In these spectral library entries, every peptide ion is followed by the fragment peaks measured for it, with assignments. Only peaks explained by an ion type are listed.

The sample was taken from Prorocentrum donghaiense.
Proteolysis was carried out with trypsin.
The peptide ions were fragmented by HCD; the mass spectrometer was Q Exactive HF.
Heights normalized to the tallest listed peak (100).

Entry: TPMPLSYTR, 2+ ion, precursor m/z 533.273
  104.053 55 "imm. M"
  136.076 6 "imm. Y"
  171.112 34 "a(2)"
  173.128 71 "int. LS-CO"
  175.118 25 "y(1)"
  181.097 6 "b(2)-H2O"
  183.113 5 "int. LS-H2O"
  199.107 32 "b(2)"
  201.105 26 "int. PM-CO"
  201.123 9 "int. LS"
  229.100 9 "int. PM"
  259.140 5 "y(2)-NH3"
  526.259 18 "y(4)"
  639.341 9 "y(5)"
  719.367 5 "y(6)-NH3"
  736.397 100 "y(6)"
  867.436 16 "y(7)"
Confidence: 99%

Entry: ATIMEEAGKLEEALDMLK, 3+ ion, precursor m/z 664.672
  102.055 13 "imm. E"
  104.053 45 "imm. M"
  129.102 100 "y(1)-H2O"
  130.086 30 "y(1)-NH3"
  145.097 63 "a(2)"
  147.112 65 "y(1)"
  155.081 25 "b(2)-H2O"
  173.092 66 "b(2)"
  186.123 43 "int. GK"
  187.144 47 "int. TI-CO"
  215.139 21 "int. TI"
  217.137 59 "int. IM-CO"
  233.095 16 "int. ME-CO"
  245.131 23 "int. IM"
  257.159 12 "int. AGK"
  259.093 16 "int. EE"
  260.197 38 "y(2)"
  261.090 38 "int. ME"
  268.165 98 "b(3)-H2O"
  286.175 19 "b(3)"
  312.118 10 "int. EEA-H2O"
  330.128 12 "int. EEA"
  390.132 22 "int. MEE"
  391.236 40 "y(3)"
  461.169 11 "int. MEEA"
  506.263 27 "y(4)"
  619.347 12 "y(5)"
  690.385 17 "y(6)"
  819.427 26 "y(7)"
  853.921 12 "y(15)²⁺"
  854.415 15 "y(15)²⁺ iso1"
  948.470 32 "y(8)"
  1061.553 45 "y(9)"
  1246.668 18 "y(11)"
Confidence: 99%

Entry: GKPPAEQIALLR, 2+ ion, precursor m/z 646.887
  169.097 16 "b(2)-NH3"
  175.119 25 "y(1)"
  186.123 21 "b(2)"
  195.112 5 "int. PP"
  265.165 5 "b(3)-H2O"
  266.149 16 "b(3)-NH3"
  271.175 4 "y(2)-NH3"
  283.176 7 "b(3)"
  298.139 4 "int. PAE"
  395.192 6 "int. PPAE"
  401.286 4 "y(3)"
  472.324 9 "y(4)"
  505.801 15 "y(9)²⁺"
  554.328 100 "y(10)²⁺"
  585.404 7 "y(5)"
  713.465 12 "y(6)"
  842.509 12 "y(7)"
  913.544 17 "y(8)"
  1010.597 57 "y(9)"
  1107.649 29 "y(10)"
Confidence: 99%